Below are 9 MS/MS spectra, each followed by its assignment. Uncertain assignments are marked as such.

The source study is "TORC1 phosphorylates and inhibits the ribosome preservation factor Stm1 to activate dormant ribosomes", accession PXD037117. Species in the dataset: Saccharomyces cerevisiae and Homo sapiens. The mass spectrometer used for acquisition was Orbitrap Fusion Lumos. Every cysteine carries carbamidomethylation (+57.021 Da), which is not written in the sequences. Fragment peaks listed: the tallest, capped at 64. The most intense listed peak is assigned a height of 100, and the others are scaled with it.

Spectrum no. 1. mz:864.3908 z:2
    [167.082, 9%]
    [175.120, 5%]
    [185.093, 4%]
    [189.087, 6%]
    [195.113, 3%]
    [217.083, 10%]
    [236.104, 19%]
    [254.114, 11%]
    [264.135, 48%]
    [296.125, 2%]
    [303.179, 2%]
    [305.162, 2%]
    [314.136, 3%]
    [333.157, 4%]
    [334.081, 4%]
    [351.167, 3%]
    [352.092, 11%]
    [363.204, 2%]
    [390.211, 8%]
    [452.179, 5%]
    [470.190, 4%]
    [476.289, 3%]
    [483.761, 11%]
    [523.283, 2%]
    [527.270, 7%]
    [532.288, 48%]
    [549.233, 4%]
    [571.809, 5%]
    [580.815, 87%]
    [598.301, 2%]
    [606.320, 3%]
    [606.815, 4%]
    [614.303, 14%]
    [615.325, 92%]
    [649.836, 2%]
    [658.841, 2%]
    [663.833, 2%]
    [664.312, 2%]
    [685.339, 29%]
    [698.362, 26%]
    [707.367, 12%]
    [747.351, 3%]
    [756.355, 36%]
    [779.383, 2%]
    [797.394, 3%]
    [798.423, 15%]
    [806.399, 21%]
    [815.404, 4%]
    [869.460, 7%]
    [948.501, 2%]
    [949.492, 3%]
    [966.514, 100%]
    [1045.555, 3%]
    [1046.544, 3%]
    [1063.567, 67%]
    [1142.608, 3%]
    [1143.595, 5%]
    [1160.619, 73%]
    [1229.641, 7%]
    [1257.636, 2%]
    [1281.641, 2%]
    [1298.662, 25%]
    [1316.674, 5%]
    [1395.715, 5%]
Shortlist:
* SEPSS(+79.97)PPPAIASHSQR (very high)
Molecular formula: C69H111N22O28P | Monoisotopic mass: 1726.7676 Da
Fragment annotation:
- 175.120: y1
- 303.179: y2
- 390.211: y3
- 527.270: y4
- 614.303: y5
- 685.339: y6
- 798.423: y7
- 869.460: y8
- 966.514: y9
- 483.761: y9²⁺
- 1063.567: y10
- 532.288: y10²⁺
- 1160.619: y11
- 580.815: y11²⁺
- 664.312: y12²⁺
- 756.355: y14²⁺
- 217.083: b2
- 314.136: b3
- 948.501: y9-H2O
- 949.492: y9-NH3
- 1045.555: y10-H2O
- 1046.544: y10-NH3
- 523.283: y10-H2O²⁺
- 1142.608: y11-H2O
- 1143.595: y11-NH3
- 571.809: y11-H2O²⁺
- 1229.641: y12-H3PO4
- 615.325: y12-H3PO4²⁺
- 1316.674: y13-H3PO4
- 658.841: y13-H3PO4²⁺
- 707.367: y14-H3PO4²⁺
- 747.351: y14-H2O²⁺
- 296.125: b3-H2O
- 470.190: b5-H3PO4
- 189.087: a2
- 815.404: precursor-H3PO4²⁺
- 167.082: internal PS-H2O
- 185.093: internal PS
- 195.113: internal PP
- 334.081: internal PSS(+79.97)-H2O
- 352.092: internal PSS(+79.97)
- 363.204: internal PPPA
- 476.289: internal PPPAI

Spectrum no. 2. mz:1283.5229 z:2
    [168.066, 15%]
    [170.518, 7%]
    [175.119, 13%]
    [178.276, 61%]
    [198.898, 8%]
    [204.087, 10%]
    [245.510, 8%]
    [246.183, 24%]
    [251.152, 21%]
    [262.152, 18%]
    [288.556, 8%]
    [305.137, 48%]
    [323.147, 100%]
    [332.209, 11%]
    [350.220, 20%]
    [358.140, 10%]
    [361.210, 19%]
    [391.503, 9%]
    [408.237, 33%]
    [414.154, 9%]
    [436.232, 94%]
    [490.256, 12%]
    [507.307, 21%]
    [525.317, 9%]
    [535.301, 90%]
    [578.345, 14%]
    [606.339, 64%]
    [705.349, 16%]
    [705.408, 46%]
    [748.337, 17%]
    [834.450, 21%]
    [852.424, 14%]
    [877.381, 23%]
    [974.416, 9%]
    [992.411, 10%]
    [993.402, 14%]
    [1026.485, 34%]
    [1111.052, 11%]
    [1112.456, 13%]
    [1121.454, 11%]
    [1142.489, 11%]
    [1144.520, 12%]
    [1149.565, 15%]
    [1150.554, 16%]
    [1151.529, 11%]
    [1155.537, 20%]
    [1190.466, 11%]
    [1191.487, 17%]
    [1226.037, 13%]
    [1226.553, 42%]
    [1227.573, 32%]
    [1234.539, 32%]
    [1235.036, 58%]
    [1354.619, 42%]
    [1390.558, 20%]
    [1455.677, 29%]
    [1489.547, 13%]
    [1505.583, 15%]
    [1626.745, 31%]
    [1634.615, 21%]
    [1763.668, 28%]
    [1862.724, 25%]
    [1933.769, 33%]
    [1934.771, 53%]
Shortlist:
* AADSQNS(+79.97)GEGNTGAAESSFSQEVSR (low)
* AADS(+79.97)QNSGEGNTGAAESSFSQEVSR (low)
The doubt is over which residue is modified.
Fragment annotation (top candidate):
- 175.119: y1
- 262.152: y2
- 361.210: y3
- 490.256: y4
- 705.349: y6
- 852.424: y7
- 1026.485: y9
- 1155.537: y10
- 1226.553: y11
- 1354.619: y13
- 1455.677: y14
- 1626.745: y16
- 1763.668: b19-H3PO4
- 1234.539: precursor-H3PO4²⁺
- 358.140: internal GEGN
- 1227.573: y11 isotope
- 1235.036: precursor-H3PO4²⁺ isotope

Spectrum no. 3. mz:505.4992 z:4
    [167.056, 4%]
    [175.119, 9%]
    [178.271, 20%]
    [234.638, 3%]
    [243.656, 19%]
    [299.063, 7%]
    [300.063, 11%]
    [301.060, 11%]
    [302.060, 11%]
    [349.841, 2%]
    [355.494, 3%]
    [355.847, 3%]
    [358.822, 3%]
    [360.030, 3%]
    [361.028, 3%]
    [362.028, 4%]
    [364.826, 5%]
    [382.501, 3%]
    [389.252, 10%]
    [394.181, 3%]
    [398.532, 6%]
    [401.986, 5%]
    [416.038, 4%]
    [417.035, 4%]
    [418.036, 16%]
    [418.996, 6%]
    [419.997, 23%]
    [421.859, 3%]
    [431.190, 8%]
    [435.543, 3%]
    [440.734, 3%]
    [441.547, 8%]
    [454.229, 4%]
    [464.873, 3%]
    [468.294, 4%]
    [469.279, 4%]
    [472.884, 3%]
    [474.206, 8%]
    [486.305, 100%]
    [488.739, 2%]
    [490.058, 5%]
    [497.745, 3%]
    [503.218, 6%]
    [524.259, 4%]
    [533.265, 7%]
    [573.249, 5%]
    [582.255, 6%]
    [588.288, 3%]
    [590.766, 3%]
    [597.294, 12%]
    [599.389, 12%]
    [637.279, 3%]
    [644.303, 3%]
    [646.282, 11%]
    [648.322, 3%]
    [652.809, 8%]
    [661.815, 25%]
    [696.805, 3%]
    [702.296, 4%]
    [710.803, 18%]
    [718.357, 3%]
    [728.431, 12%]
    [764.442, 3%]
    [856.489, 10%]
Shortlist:
* RKNS(+79.97)TGSGHSAQELPTIR (moderate)
* RKNSTGS(+79.97)GHSAQELPTIR (very low)
* RKNST(+79.97)GSGHSAQELPTIR (very low)
The doubt is over which residue is modified.
Fragment annotation (top candidate):
- 175.119: y1
- 389.252: y3
- 486.305: y4
- 243.656: y4²⁺
- 599.389: y5
- 728.431: y6
- 856.489: y7
- 503.218: b9²⁺
- 364.826: b10³⁺
- 582.255: b11²⁺
- 646.282: b12²⁺
- 431.190: b12³⁺
- 710.803: b13²⁺
- 474.206: b13³⁺
- 468.294: y4-H2O
- 469.279: y4-NH3
- 234.638: b4-H3PO4²⁺
- 454.229: b9-H3PO4²⁺
- 497.745: b10-H3PO4²⁺
- 533.265: b11-H3PO4²⁺
- 573.249: b11-H2O²⁺
- 597.294: b12-H3PO4²⁺
- 637.279: b12-H2O²⁺
- 661.815: b13-H3PO4²⁺
- 702.296: b13-NH3²⁺
- 718.357: b14-H3PO4²⁺

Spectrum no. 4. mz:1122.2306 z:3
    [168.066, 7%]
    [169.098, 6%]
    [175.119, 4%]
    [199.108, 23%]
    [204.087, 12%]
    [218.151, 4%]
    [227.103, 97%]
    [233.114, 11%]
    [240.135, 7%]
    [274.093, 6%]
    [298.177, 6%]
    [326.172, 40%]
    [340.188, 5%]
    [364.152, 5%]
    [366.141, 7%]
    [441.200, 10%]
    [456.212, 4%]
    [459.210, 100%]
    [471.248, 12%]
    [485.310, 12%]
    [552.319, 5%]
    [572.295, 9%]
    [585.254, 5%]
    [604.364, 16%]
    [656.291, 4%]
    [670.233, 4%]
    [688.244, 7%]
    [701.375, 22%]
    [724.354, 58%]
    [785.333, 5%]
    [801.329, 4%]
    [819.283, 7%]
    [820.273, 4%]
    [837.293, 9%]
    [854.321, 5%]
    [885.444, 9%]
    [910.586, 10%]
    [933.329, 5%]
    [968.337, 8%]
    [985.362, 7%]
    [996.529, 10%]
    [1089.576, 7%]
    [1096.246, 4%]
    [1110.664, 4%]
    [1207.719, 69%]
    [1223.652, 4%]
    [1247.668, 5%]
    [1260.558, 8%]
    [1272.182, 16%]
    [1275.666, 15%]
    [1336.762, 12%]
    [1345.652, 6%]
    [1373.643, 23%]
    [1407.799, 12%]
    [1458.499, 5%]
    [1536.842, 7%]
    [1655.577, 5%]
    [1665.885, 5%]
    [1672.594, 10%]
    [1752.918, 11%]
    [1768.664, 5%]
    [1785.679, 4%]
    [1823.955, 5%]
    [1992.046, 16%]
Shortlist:
* WQRPSS(+79.97)PPPFLPAASEEAEPAEGLRVPGLAK (high)
* WQRPS(+79.97)SPPPFLPAASEEAEPAEGLRVPGLAK (very low)
The doubt is over which residue is modified.
Molecular formula: C149H231N40O47P | Monoisotopic mass: 3363.6653 Da
Fragment annotation (top candidate):
- 218.151: y2
- 485.310: y5
- 910.586: y9
- 1110.664: y11
- 1207.719: y12
- 604.364: y12²⁺
- 1336.762: y13
- 1407.799: y14
- 1536.842: y15
- 1665.885: y16
- 1752.918: y17
- 1823.955: y18
- 1992.046: y20
- 996.529: y20²⁺
- 1223.652: y24²⁺
- 1272.182: y25²⁺
- 471.248: b3
- 1260.558: b10
- 1373.643: b11
- 724.354: b6-H3PO4
- 1275.666: b11-H3PO4
- 1345.652: a11
- 1089.576: precursor-H3PO4³⁺
- 240.135: internal PAA
- 456.212: internal PAASE
- 552.319: internal PPPFL
- 585.254: internal PAASEE

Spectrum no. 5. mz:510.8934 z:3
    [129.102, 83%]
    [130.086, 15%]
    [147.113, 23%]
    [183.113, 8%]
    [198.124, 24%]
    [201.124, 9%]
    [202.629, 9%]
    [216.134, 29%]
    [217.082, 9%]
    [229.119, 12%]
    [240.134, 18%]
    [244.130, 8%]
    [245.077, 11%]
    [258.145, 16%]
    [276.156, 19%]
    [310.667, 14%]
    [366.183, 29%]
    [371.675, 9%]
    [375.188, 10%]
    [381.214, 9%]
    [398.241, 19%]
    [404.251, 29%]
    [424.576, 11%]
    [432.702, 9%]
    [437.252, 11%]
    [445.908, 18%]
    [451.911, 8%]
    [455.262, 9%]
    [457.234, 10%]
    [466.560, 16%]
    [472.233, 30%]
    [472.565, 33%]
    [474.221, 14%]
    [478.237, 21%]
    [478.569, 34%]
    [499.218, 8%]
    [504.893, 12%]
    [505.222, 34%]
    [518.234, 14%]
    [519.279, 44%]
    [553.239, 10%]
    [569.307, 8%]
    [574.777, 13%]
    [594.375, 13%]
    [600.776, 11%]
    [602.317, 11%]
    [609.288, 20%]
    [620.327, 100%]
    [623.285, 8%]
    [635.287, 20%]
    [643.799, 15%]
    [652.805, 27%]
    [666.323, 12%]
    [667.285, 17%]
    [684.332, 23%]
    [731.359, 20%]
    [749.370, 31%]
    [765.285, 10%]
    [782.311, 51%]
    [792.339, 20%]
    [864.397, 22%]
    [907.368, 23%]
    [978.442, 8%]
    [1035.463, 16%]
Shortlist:
* KSS(+79.97)LGNDETDKEK (high)
* KS(+79.97)SLGNDETDKEK (very low)
The doubt is over which residue is modified.
Molecular formula: C58H100N17O29P | Monoisotopic mass: 1529.6610 Da
Fragment annotation (top candidate):
- 147.113: y1
- 276.156: y2
- 404.251: y3
- 202.629: y3²⁺
- 519.279: y4
- 620.327: y5
- 310.667: y5²⁺
- 749.370: y6
- 375.188: y6²⁺
- 864.397: y7
- 432.702: y7²⁺
- 978.442: y8
- 1035.463: y9
- 518.234: y9²⁺
- 574.777: y10²⁺
- 216.134: b2
- 553.239: b5
- 667.285: b6
- 782.311: b7
- 129.102: y1-H2O
- 130.086: y1-NH3
- 258.145: y2-H2O
- 602.317: y5-H2O
- 731.359: y6-H2O
- 366.183: y6-H2O²⁺
- 609.288: y11-H3PO4²⁺
- 652.805: y12-H3PO4²⁺
- 198.124: b2-H2O
- 398.241: b4-H3PO4
- 455.262: b5-H3PO4
- 569.307: b6-H3PO4
- 684.332: b7-H3PO4
- 765.285: b7-NH3
- 643.799: b12-H3PO4²⁺
- 478.237: precursor-H3PO4³⁺
- 504.893: precursor-H2O³⁺
- 505.222: precursor-NH3³⁺
- 217.082: internal TD
- 244.130: internal DK
- 245.077: internal DE
- 474.221: internal ETDK
- 478.569: precursor-H3PO4³⁺ isotope

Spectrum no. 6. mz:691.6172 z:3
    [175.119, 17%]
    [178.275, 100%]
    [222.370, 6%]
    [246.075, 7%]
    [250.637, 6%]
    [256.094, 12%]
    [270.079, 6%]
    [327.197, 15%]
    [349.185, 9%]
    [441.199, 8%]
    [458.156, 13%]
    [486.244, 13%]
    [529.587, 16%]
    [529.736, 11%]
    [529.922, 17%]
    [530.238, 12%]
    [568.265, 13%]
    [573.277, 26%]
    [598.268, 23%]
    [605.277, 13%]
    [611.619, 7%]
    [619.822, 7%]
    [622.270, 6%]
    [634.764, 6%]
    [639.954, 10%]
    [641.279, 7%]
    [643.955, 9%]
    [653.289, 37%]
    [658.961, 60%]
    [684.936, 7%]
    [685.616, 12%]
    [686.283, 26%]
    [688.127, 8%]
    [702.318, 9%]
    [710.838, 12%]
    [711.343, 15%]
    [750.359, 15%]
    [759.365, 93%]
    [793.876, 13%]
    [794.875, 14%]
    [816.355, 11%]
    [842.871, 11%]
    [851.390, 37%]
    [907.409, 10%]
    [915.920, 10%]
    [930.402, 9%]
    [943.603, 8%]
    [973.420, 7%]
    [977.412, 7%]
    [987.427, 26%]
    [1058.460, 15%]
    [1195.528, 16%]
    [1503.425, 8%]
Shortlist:
* GSEDS(+79.97)PPKHAGNNESHSSR (very high)
Molecular formula: C78H122N29O36P | Monoisotopic mass: 2071.8345 Da
Fragment annotation:
- 175.119: y1
- 349.185: y3
- 486.244: y4
- 573.277: y5
- 702.318: y6
- 816.355: y7
- 930.402: y8
- 987.427: y9
- 1058.460: y10
- 529.736: y10²⁺
- 1195.528: y11
- 598.268: y11²⁺
- 710.838: y13²⁺
- 759.365: y14²⁺
- 842.871: y15²⁺
- 750.359: y14-H2O²⁺
- 793.876: y15-H3PO4²⁺
- 851.390: y16-H3PO4²⁺
- 915.920: y17-H3PO4²⁺
- 256.094: b3-H2O
- 458.156: b5-H3PO4
- 658.961: precursor-H3PO4³⁺
- 685.616: precursor-H2O³⁺
- 530.238: y10²⁺ isotope
- 711.343: y13²⁺ isotope

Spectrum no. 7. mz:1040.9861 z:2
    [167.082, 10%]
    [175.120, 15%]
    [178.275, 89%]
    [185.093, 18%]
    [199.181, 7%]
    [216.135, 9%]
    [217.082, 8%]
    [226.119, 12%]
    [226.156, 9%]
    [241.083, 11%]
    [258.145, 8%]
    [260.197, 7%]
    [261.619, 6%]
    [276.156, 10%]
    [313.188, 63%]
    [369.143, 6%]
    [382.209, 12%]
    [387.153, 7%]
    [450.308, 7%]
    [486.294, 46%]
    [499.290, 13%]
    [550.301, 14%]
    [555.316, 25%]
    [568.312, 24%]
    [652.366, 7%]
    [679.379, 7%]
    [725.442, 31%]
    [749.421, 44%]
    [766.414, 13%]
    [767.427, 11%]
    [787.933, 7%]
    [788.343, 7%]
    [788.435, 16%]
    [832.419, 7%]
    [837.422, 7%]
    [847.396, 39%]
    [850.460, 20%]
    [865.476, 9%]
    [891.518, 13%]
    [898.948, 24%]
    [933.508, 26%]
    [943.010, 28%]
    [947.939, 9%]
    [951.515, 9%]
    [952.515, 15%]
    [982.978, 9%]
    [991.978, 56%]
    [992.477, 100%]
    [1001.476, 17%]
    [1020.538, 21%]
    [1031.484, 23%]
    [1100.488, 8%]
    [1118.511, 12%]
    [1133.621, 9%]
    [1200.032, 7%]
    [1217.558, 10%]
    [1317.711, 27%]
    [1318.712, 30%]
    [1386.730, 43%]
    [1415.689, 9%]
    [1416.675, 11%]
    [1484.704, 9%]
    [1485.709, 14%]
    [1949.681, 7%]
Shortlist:
* VSPSKS(+79.97)PSLSPSPPS(+79.97)PLEK (very high)
Molecular formula: C85H143N21O35P2 | Monoisotopic mass: 2079.9531 Da
Fragment annotation:
- 276.156: y2
- 486.294: y4
- 847.396: y7
- 1031.484: y9
- 1118.511: y10
- 1415.689: y13
- 947.939: y17²⁺
- 499.290: b5
- 258.145: y2-H2O
- 555.316: y5-H3PO4
- 652.366: y6-H3PO4
- 749.421: y7-H3PO4
- 933.508: y9-H3PO4
- 1020.538: y10-H3PO4
- 1133.621: y11-H3PO4
- 1317.711: y13-H3PO4
- 1484.704: y14-H3PO4
- 898.948: y17-H3PO4²⁺
- 568.312: b6-H3PO4
- 865.476: b9-H3PO4
- 952.515: b10-H3PO4
- 1217.558: b12-NH3
- 167.082: internal SP-H2O
- 185.093: internal SP
- 216.135: internal SK
- 313.188: internal PSK
- 1318.712: y13-H3PO4 isotope
- 1416.675: y13 isotope
- 1485.709: y14-H3PO4 isotope

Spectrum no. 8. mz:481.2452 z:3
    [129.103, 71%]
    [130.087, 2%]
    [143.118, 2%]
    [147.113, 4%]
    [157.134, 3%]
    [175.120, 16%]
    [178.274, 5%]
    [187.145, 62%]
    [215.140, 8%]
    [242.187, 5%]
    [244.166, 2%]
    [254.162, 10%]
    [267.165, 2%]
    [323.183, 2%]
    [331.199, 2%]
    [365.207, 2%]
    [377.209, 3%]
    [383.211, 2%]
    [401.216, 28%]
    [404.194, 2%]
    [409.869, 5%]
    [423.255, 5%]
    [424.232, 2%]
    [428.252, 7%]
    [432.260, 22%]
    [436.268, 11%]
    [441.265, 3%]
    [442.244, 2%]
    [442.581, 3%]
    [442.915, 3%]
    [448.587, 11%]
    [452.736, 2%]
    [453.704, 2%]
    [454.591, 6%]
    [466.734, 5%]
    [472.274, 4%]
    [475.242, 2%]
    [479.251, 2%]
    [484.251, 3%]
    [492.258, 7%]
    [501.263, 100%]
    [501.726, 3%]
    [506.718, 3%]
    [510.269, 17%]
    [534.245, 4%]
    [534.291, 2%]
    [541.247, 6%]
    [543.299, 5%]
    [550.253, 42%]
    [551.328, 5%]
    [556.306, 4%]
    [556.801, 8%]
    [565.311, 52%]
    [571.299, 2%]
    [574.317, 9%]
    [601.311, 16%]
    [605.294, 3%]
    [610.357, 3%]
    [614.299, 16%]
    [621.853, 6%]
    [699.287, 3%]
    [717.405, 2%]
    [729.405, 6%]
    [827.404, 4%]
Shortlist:
* TLKPTYRT(+79.97)PER (high)
* TLKPT(+79.97)YRTPER (very low)
The doubt is over which residue is modified.
Molecular formula: C60H101N18O21P | Monoisotopic mass: 1440.7126 Da
Fragment annotation (top candidate):
- 175.120: y1
- 401.216: y3
- 501.726: y7²⁺
- 550.253: y8²⁺
- 614.299: y9²⁺
- 409.869: y9³⁺
- 215.140: b2
- 383.211: y3-H2O
- 484.251: y4-H3PO4
- 452.736: y7-H3PO4²⁺
- 501.263: y8-H3PO4²⁺
- 541.247: y8-H2O²⁺
- 565.311: y9-H3PO4²⁺
- 605.294: y9-H2O²⁺
- 621.853: y10-H3PO4²⁺
- 472.274: b8-H3PO4²⁺
- 187.145: a2
- 448.587: precursor-H3PO4³⁺
- 475.242: precursor-H2O³⁺
- 242.187: internal LK
- 699.287: internal PTYRT(+79.97)

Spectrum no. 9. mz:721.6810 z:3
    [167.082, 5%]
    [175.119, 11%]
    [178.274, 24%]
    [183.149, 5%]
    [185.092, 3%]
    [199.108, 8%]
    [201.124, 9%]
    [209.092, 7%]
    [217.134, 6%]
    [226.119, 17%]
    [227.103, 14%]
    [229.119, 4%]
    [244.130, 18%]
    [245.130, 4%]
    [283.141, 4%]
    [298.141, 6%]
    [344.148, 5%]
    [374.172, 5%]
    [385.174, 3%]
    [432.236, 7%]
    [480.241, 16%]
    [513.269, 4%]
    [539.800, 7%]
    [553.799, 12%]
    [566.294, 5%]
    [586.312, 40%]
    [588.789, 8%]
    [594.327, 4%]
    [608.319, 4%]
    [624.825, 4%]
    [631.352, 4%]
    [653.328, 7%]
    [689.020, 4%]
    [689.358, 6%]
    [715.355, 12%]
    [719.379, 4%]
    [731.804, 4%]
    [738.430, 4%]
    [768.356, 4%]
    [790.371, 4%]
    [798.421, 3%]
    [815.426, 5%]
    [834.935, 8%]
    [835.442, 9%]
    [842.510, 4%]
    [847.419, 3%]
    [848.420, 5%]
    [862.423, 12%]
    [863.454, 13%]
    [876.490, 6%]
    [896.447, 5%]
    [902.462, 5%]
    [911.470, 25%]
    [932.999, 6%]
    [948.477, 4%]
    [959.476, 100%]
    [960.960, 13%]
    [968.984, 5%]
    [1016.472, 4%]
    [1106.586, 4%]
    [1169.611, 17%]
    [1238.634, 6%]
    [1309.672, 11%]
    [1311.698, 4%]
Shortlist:
* KDPEASKAS(+79.97)PLPFEPWQR (very high)
Molecular formula: C95H144N25O31P | Monoisotopic mass: 2162.0198 Da
Fragment annotation:
- 175.119: y1
- 245.130: y3²⁺
- 586.312: y4
- 715.355: y5
- 862.423: y6
- 959.476: y7
- 480.241: y7²⁺
- 1169.611: y9
- 244.130: b2
- 1238.634: y10-H3PO4
- 1309.672: y11-H3PO4
- 798.421: y14-H3PO4²⁺
- 911.470: y16-H3PO4²⁺
- 968.984: y17-H3PO4²⁺
- 226.119: b2-H2O
- 227.103: b2-NH3
- 896.447: b9-H3PO4
- 1106.586: b11-H3PO4
- 553.799: b11-H3PO4²⁺
- 689.020: precursor-H3PO4³⁺
- 298.141: internal PEA
- 374.172: internal PFE
- 385.174: internal PEAS
- 513.269: internal PEASK
- 689.358: precursor-H3PO4³⁺ isotope